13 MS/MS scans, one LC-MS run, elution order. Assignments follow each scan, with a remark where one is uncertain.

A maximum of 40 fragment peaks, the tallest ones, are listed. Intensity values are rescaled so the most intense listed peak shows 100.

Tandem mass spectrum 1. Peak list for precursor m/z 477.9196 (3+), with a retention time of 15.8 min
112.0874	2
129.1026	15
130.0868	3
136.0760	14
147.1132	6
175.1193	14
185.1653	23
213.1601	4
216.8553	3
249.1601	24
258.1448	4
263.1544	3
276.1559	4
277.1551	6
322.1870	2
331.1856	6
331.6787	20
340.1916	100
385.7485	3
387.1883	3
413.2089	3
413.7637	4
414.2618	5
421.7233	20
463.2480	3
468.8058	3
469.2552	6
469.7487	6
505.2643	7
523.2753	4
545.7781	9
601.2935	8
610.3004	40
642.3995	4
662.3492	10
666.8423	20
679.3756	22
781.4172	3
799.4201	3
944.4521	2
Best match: VIESRAQKDEEK
Probability correct: 90%
Precursor mass error: +0.3 ppm
Protein match: Tropomyosin alpha-1 chain (Tpm1, P58771)
Protein positions: 129-140
Taxon: Mus musculus
Observed mass: 1430.737 Da
Ion assignments:
112.0874  imm. R-NH3
129.1026  y1-H2O
130.0868  y1-NH3
147.1132  y1
185.1653  a2
213.1601  b2
258.1448  y2-H2O
276.1559  y2
387.1883  y3-H2O
545.7781  y9 2+
601.2935  y10-H2O 2+
610.3004  y10 2+
666.8423  y11 2+

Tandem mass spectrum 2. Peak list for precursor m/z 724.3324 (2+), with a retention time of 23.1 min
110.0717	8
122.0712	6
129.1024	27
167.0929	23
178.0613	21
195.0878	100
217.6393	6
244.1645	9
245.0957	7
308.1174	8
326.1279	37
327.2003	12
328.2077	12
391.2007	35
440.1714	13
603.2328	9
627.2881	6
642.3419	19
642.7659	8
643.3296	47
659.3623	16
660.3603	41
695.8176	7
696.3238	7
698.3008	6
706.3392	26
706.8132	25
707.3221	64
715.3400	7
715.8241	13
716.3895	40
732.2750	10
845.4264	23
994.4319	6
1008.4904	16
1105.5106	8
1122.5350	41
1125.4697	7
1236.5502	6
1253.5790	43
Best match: GHMNYEGPGMARK
Probability correct: 99%
Precursor mass error: +0.4 ppm
Protein match: Serine/threonine-protein kinase WNK1 (Wnk1, P83741)
Protein positions: 2267-2279
Taxon: Mus musculus
Observed mass: 1446.650 Da
Ion assignments:
110.0717  imm. H
129.1024  y1-H2O
167.0929  a2
195.0878  b2
308.1174  b3-H2O
326.1279  b3
440.1714  b4
603.2328  b5
627.2881  y11 2+
642.3419  y6-NH3
642.7659  b12-NH3 2+
659.3623  y6
695.8176  y12 2+
696.3238  y12 2+ isotope
715.8241  precursor-NH3 2+
716.3895  y7
732.2750  b6
845.4264  y8
1008.4904  y9
1105.5106  y10-NH3
1122.5350  y10
1236.5502  y11-NH3
1253.5790  y11

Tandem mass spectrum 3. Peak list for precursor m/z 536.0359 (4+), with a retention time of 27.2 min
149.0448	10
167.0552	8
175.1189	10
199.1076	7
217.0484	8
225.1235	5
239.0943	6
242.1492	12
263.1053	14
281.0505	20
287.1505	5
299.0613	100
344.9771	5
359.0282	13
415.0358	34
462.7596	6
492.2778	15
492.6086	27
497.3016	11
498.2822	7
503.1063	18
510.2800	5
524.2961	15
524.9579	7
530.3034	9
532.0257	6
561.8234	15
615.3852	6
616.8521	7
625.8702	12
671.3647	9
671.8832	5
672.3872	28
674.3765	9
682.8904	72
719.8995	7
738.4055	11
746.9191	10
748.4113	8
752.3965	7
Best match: SHRHQGPGGNLPPRTFINR
Probability correct: 60%
Observed mass: 2140.114 Da
Ion assignments:
175.1189  y1
492.2778  y8-NH3 2+
671.3647  y12 2+
719.8995  y13 2+
748.4113  y14 2+

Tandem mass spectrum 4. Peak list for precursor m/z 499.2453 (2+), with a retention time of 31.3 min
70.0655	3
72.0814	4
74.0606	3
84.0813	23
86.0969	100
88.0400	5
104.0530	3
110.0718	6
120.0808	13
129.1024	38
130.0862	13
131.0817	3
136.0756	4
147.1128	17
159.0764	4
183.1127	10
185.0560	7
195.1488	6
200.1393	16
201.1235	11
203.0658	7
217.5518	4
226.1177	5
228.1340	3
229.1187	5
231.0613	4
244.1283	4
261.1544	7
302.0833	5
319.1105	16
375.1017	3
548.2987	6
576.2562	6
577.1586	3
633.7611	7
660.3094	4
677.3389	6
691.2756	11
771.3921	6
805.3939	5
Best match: TGFTESVEK
Probability correct: 90%
Precursor mass error: -0.3 ppm
Protein match: Pericentriolar material 1 protein (Pcm1, Q9R0L6)
Protein positions: 1223-1231
Taxon: Mus musculus
Observed mass: 996.476 Da
Ion assignments:
72.0814  imm. V
74.0606  a1
84.0813  imm. K-NH3
120.0808  imm. F
129.1024  y1-H2O
130.0862  y1-NH3
131.0817  a2
147.1128  y1
159.0764  b2

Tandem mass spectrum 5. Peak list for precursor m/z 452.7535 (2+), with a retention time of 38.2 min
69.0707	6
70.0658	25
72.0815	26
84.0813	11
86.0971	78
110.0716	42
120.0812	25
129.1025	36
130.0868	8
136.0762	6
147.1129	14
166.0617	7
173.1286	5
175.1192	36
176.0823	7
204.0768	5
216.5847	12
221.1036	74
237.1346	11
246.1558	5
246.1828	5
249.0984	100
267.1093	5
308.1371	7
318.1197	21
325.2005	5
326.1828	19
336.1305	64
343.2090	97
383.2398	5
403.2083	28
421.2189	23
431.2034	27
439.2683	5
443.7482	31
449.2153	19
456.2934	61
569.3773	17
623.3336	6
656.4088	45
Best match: [-17.0265]-QHSILPAR
Probability correct: 99%
Precursor mass error: -0.2 ppm
Protein match: E3 ubiquitin-protein ligase MYCBP2 (Mycbp2, Q7TPH6)
Protein positions: 3559-3566
Taxon: Mus musculus
Observed mass: 903.492 Da
Ion assignments:
70.0658  imm. P
86.0971  imm. L/I
110.0716  imm. H
175.1192  y1
221.1036  a2
246.1558  y2
249.0984  b2
308.1371  a3
318.1197  b3-H2O
325.2005  y3-H2O
326.1828  y3-NH3
336.1305  b3
343.2090  y3
421.2189  a4
431.2034  b4-H2O
439.2683  y4-NH3
443.7482  precursor-H2O 2+
449.2153  b4
456.2934  y4
569.3773  y5
656.4088  y6

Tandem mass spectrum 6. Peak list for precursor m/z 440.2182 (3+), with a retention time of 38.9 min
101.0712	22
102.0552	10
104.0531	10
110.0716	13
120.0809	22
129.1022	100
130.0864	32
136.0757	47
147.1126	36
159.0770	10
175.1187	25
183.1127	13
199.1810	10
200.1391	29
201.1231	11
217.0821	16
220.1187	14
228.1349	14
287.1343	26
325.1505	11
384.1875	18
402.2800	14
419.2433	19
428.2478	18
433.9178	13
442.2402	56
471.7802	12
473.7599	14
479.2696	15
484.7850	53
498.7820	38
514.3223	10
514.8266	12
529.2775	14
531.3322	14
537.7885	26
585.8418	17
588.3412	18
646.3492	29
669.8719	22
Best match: DEQEREILMR
Probability correct: 90%
Precursor mass error: -1.5 ppm
Protein match: TATA-box binding protein associated factor 4 (Taf4, E9QAP7)
Protein positions: 916-925
Taxon: Mus musculus
Observed mass: 1317.633 Da
Ion assignments:
101.0712  imm. Q
102.0552  imm. E
104.0531  imm. M
175.1187  y1
217.0821  a2
419.2433  y3
473.7599  y7 2+
529.2775  y8-NH3 2+
537.7885  y8 2+

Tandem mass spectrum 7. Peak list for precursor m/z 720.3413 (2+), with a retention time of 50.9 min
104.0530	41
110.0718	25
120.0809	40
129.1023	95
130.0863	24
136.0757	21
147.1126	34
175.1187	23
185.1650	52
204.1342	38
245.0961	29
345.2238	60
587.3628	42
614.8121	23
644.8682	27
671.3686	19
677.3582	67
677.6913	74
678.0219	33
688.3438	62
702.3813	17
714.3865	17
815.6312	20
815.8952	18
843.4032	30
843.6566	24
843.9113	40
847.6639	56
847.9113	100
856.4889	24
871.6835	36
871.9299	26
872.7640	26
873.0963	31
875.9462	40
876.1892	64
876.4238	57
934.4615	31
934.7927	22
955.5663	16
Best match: [+42.0106]-AMFEQM[+15.9949]RANVGK
Probability correct: 90%
Precursor mass error: -1.2 ppm
Protein match: Eukaryotic translation initiation factor 3 subunit K (Eif3k, Q9DBZ5)
Protein positions: 2-13
Taxon: Mus musculus
Observed mass: 1438.668 Da
Ion assignments:
104.0530  imm. M
120.0809  imm. F
129.1023  y1-H2O
130.0863  y1-NH3
147.1126  y1
204.1342  y2
245.0961  b2
688.3438  precursor-CH4SO 2+

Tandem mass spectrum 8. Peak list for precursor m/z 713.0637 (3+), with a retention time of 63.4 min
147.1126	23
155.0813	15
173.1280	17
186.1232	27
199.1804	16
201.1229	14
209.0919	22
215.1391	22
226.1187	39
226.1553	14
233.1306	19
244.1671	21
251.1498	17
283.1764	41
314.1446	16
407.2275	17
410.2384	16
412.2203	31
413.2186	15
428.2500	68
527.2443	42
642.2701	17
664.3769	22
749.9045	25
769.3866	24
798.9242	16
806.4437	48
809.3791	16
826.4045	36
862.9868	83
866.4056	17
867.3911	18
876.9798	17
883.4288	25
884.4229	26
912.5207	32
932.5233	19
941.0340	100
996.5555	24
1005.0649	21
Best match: GAQGVILVYDVTRRDTFVK
Probability correct: 90%
Precursor mass error: +0.1 ppm
Protein match: Ras-related protein Rab-18 (Rab18, P35293)
Protein positions: 80-98
Taxon: Mus musculus
Observed mass: 2136.169 Da
Ion assignments:
147.1126  y1
314.1446  b4
413.2186  b5
749.9045  y12 2+
806.4437  y13 2+
862.9868  y14 2+
912.5207  y15 2+
932.5233  y16-NH3 2+
941.0340  y16 2+
996.5555  y17-NH3 2+
1005.0649  y17 2+

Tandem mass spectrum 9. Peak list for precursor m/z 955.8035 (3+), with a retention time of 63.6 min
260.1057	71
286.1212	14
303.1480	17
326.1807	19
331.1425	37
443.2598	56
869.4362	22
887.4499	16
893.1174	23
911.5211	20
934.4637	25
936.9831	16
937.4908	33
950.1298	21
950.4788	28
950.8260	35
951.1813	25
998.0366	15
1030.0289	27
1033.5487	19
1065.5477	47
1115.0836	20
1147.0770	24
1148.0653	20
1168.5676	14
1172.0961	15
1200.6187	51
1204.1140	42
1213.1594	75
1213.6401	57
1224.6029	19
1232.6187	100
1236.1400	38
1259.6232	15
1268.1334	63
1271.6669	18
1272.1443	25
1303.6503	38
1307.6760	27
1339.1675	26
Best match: GMAAAGNYAWVNRSSM[+15.9949]TFLTRQAFAK
Probability correct: 90%
Precursor mass error: +1.3 ppm
Protein match: RNA-splicing ligase RtcB homolog (Rtcb, Q99LF4)
Protein positions: 309-334
Taxon: Mus musculus
Observed mass: 2864.389 Da
Ion assignments:
260.1057  b3
303.1480  a4
331.1425  b4
869.4362  y23 3+
887.4499  y15 2+
893.1174  y24 3+
934.4637  precursor-CH4SO 3+
936.9831  y16 2+
937.4908  y16 2+ isotope
950.1298  precursor-NH3 3+
998.0366  y17-CH4SO 2+
1030.0289  y17 2+
1033.5487  y18-CH4SO 2+
1065.5477  y18 2+
1115.0836  y19-CH4SO 2+
1147.0770  y19 2+
1172.0961  y20-CH4SO 2+
1200.6187  y21-CH4SO 2+
1204.1140  y20 2+
1232.6187  y21 2+
1259.6232  y22-NH3 2+
1268.1334  y22 2+
1303.6503  y23 2+
1339.1675  y24 2+

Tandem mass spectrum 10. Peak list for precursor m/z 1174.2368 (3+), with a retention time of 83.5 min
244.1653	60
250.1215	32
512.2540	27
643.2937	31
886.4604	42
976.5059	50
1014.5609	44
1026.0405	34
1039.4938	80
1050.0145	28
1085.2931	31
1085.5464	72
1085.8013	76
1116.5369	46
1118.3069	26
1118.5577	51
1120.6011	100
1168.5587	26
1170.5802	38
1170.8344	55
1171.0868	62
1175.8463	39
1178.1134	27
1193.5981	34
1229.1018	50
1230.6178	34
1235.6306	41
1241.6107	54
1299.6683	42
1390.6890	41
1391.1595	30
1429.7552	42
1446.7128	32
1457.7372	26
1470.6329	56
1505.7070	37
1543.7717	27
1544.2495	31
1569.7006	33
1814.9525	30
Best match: SSPYPTDVARVVNAPIFHVNSDDPEAVMYVCK
Probability correct: 90%
Precursor mass error: +2.4 ppm
Protein match: 2-oxoglutarate dehydrogenase complex component E1 (Ogdh, Q60597)
Protein positions: 457-488
Taxon: Mus musculus
Observed mass: 3519.689 Da
Ion assignments:
250.1215  y2
512.2540  y4
643.2937  y5
976.5059  b18 2+
1026.0405  b19 2+
1039.4938  y9
1168.5587  precursor-NH3 3+
1241.6107  b23 2+
1457.7372  b14
1470.6329  y13
1543.7717  y28 2+
1569.7006  y14
1814.9525  b17

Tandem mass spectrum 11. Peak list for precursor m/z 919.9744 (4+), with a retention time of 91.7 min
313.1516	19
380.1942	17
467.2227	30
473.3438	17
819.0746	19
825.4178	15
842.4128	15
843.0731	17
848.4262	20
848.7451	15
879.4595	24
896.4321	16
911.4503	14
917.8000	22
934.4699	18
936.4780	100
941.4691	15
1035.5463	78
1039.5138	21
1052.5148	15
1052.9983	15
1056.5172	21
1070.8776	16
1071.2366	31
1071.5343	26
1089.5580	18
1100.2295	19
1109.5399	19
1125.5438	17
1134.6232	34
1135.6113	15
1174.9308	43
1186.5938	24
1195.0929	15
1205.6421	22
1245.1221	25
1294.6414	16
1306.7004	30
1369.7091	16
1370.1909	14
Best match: GPPQSPVFEGVYNNSRMLHFLTAVVGSTCDVKVK
Probability correct: 90%
Precursor mass error: +3.9 ppm
Protein match: Ataxin-2-like protein (Atxn2l, Q7TQH0)
Protein positions: 105-138
Taxon: Mus musculus
Observed mass: 3675.868 Da
Ion assignments:
313.1516  int(PQS)
380.1942  b4
467.2227  b5
473.3438  y4
848.4262  b23 3+
879.4595  y8
936.4780  y9
1035.5463  y10
1070.8776  y29 3+
1134.6232  y11
1174.9308  y32 3+
1205.6421  y12
1306.7004  y13
1369.7091  y25 2+

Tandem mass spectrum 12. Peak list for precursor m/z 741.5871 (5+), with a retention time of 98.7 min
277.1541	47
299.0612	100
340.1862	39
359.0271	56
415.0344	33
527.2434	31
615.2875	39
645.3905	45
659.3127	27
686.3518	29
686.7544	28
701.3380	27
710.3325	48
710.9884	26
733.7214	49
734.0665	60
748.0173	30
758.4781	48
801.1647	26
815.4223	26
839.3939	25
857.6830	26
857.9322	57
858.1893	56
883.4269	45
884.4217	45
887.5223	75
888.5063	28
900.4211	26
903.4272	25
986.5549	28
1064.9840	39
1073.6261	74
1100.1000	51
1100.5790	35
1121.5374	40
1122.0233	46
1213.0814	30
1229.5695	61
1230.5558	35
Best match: YLPELMAEKDSLDPSFTHAMQLLSVEIEKIQK
Probability correct: 60%
Observed mass: 3702.899 Da
Ion assignments:
277.1541  b2
340.1862  int(LPE)
645.3905  y5
686.3518  y30 5+
733.7214  y19 3+
758.4781  y6
887.5223  y7
1064.9840  b19-NH3 2+
1073.6261  y9
1100.1000  y19 2+

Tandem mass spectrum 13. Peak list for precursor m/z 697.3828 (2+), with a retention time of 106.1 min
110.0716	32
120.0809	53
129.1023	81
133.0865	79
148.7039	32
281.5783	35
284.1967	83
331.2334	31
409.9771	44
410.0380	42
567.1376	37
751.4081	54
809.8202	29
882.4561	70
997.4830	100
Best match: LGILDMFLGCIAK
Probability correct: 90%
Precursor mass error: +0.1 ppm
Protein match: E3 ubiquitin-protein ligase MYCBP2 (Mycbp2, Q7TPH6)
Protein positions: 4174-4186
Taxon: Mus musculus
Observed mass: 1392.751 Da
Ion assignments:
120.0809  imm. F
129.1023  y1-H2O
284.1967  b3
331.2334  y3
882.4561  y8
997.4830  y9

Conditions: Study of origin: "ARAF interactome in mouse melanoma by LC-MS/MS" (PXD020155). The sample was obtained from Mus musculus. Recorded for this sample: strain: NRAS-mutated mouse melanoma cells; material: cultured melanoma cells; medium: HAM F-12 with 10% fetal bovine serum; extract: anti-ARAF immunoprecipitation, on-bead tryptic digest. Proteins were digested with trypsin. MS2 spectra: HCD, acquired on Q Exactive HF-X.